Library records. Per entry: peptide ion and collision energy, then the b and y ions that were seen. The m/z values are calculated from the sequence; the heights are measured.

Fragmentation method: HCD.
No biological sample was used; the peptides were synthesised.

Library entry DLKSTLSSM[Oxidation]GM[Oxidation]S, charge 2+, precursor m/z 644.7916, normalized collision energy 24
106.050 56 y1
229.118 133 b2
253.085 208 y2
310.107 378 y3
357.213 152 b3
444.245 181 b4
457.142 284 y4
490.242 39 b9(2+)
518.753 323 b10(2+)
530.736 129 y10(2+)
544.174 480 y5
545.293 141 b5
587.278 67 y11(2+)
592.270 602 b11(2+)
631.206 999 y6
658.377 876 b6
744.290 236 y7
745.409 402 b7
832.441 116 b8
845.338 66 y8
932.370 192 y9
979.477 301 b9
1036.498 243 b10
1060.465 198 y10

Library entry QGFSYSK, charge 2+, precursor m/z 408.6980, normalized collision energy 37
147.113 800 y1
186.087 123 b2
234.145 999 y2
397.208 310 y3
484.240 571 y4
631.309 92 y5
688.330 123 y6

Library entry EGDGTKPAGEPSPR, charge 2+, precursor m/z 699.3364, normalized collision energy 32
175.119 8 y1
272.172 23 y2
302.098 14 b3
359.120 15 b4
405.709 32 y8(2+)
456.257 232 y4
460.167 41 b5
469.756 68 y9(2+)
548.791 112 y11(2+)
585.299 11 y5
588.262 23 b6
606.304 20 y12(2+)
634.815 64 y13(2+)
642.321 56 y6
685.315 6 b7
713.358 46 y7
756.352 8 b8
810.410 999 y8
813.374 10 b9
938.505 83 y9
942.416 44 b10
1039.553 13 y10
1096.575 13 y11
1126.501 7 b12

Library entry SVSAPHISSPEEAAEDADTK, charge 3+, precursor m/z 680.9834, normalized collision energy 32
147.113 207 y1
187.108 999 b2
248.160 722 y2
274.140 128 b3
345.177 89 b4
363.187 195 y3
375.169 31 y7(2+)
434.225 340 y4
442.230 34 b5
546.770 44 b11(2+)
549.251 451 y5
579.289 135 b6
588.257 249 y11(2+)
611.291 89 b12(2+)
646.810 55 b13(2+)
678.294 459 y6
692.373 133 b7
749.331 804 y7
779.405 104 b8
800.360 193 y15(2+)
820.368 683 y8
839.881 180 b17(2+)
848.887 832 y16(2+)
866.437 287 b9
884.405 93 y17(2+)
927.921 711 y18(2+)
949.411 414 y9
1078.453 162 y10
1092.532 230 b11
1175.506 403 y11
1221.575 125 b12
1262.538 234 y12
1349.570 380 y13
1462.654 207 y14

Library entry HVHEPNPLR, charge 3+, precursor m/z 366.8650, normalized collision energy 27
175.119 473 y1
187.600 56 b3(2+)
193.132 180 y3(2+)
237.135 198 b2
252.122 160 b4(2+)
288.203 128 y2
298.679 303 y5(2+)
300.648 297 b5(2+)
357.670 134 b6(2+)
374.194 151 b3
385.256 999 y3
499.299 225 y4
503.236 367 b4
596.352 388 y5
714.332 52 b6

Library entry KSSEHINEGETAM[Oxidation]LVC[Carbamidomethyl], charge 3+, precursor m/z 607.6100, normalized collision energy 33
179.048 999 y1
216.134 7 b2
278.117 84 y2
285.138 12 b5(2+)
432.209 7 b4
463.222 15 b8(2+)
491.733 15 b9(2+)
556.254 52 b10(2+)
569.268 42 b5
606.778 132 b11(2+)
642.297 272 b12(2+)
682.352 37 b6
715.814 206 b13(2+)
772.357 34 b14(2+)
821.891 8 b15(2+)
925.437 11 b8
1111.501 11 b10
1212.549 6 b11
1283.586 11 b12

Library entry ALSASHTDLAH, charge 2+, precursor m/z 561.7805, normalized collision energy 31
156.077 999 y1
185.128 293 b2
227.114 147 y2
272.160 128 b3
340.198 92 y3
343.198 17 b4
347.169 109 y6(2+)
390.685 147 y7(2+)
426.204 108 y8(2+)
430.230 14 b5
455.225 70 y4
469.720 603 y9(2+)
526.262 198 y10(2+)
556.273 206 y5
567.289 46 b6
668.336 40 b7
693.331 187 y6
780.363 240 y7
783.363 322 b8
851.401 109 y8
896.447 153 b9
938.433 425 y9
967.484 235 b10

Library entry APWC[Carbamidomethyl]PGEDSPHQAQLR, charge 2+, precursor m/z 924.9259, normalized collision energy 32
169.097 103 b2
175.119 45 y1
288.203 21 y2
355.176 157 b3
416.262 36 y3
487.299 89 y4
515.207 168 b4
590.789 11 y10(2+)
615.357 76 y5
619.300 32 y11(2+)
667.826 271 y12(2+)
747.841 200 y13(2+)
752.416 33 y6
798.324 12 b7
840.881 42 y14(2+)
849.469 179 y7
889.407 84 y15(2+)
913.351 18 b8
936.501 317 y8
1051.528 105 y9
1180.571 30 y10
1234.495 11 b11
1237.592 89 y11
1334.645 999 y12
1362.553 11 b12
1494.675 157 y13
1680.755 104 y14

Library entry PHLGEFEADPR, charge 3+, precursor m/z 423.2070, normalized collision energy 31
175.119 110 y1
235.119 223 b2
267.637 28 b5(2+)
272.172 999 y2
341.171 14 b6(2+)
348.203 37 b3
387.199 18 y3
405.224 22 b4
405.693 14 b7(2+)
458.236 88 y4
534.267 218 b5
587.278 67 y5
681.336 121 b6
810.378 38 b7

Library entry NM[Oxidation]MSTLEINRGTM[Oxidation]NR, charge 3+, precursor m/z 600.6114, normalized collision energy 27
175.119 22 y1
262.086 157 b2
393.126 76 b3
432.709 22 y7(2+)
489.251 64 y8(2+)
553.772 148 y9(2+)
594.266 25 y5
610.314 197 y10(2+)
660.838 220 y11(2+)
704.354 999 y12(2+)
769.874 629 y13(2+)
843.392 27 y14(2+)

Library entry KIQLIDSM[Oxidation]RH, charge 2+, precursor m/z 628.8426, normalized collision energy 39
156.077 999 y1
242.186 515 b2
312.178 259 y2
331.140 95 y5(2+)
370.245 417 b3
387.682 84 y6(2+)
444.224 56 y7(2+)
459.213 76 y3
483.329 262 b4
508.253 46 y8(2+)
546.245 696 y4
596.413 99 b5
661.272 652 y5
774.356 589 y6
887.440 390 y7
1015.499 252 y8
1128.583 75 y9